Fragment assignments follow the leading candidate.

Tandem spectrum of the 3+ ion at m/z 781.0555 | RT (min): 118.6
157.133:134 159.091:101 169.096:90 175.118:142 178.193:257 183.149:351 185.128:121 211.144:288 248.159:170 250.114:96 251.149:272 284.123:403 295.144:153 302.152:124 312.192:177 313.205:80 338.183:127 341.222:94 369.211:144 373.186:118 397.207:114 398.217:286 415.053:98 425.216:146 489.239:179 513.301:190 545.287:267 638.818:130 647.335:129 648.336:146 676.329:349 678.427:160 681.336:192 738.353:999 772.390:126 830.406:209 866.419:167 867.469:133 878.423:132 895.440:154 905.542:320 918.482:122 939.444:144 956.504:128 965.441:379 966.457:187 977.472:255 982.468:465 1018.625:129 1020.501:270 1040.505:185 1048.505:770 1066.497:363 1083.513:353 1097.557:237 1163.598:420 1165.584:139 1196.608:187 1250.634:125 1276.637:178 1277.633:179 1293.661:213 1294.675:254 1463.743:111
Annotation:
* 175.118 = y(1)
* 338.183 = y(2)
* 681.336 = y(5)
* 738.353 = y(6)
* 895.440 = y(7)
* 982.468 = y(8)
* 1083.513 = y(9)
* 1196.608 = y(10)
* 1293.661 = y(11)
* 647.335 = y(11)(2+)
* 251.149 = b(2)
* 398.217 = b(3)
* 545.287 = b(4)
* 676.329 = b(5)
* 830.406 = b(7)
* 977.472 = b(8)
* 489.239 = b(8)(2+)
* 1048.505 = b(9)
* 878.423 = y(7)-17
* 965.441 = y(8)-17
* 1066.497 = y(9)-17
* 1276.637 = y(11)-17
* 638.818 = y(11)-17(2+)
* 648.336 = a(5)
* 169.096 = int(AP)
* 183.149 = int(PL-28)
* 211.144 = int(PL)
* 295.144 = int(FF)
* 302.152 = int(PGF)
* 312.192 = int(PLT)
* 373.186 = int(PGFA)
* 1277.633 = y(11)-17 13C
* 1294.675 = y(11) 13C
Putative peptide: LHFFMPGFAPLTSR[+0.9840]GSQQYR
Confidence: 90%
Alternative assignments: none found
Modifications: citrullination on R14; Formula: C108H157N29O28S; Error: -1.1 ppm; Share of listed intensity explained: 62%; Bond coverage: 15 of 19; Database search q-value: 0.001; Neutral mass: 2340.145 Da

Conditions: The specimen is from Homo sapiens. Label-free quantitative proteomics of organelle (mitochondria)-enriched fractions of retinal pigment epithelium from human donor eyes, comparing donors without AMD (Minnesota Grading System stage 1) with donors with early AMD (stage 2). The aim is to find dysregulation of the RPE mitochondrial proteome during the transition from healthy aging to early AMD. Recorded for this sample: material: retinal pigment epithelium, organelle-enriched fraction; clinical group: early AMD (Minnesota Grading System stage 2). Digestion enzyme: trypsin. Run on Orbitrap Fusion Lumos.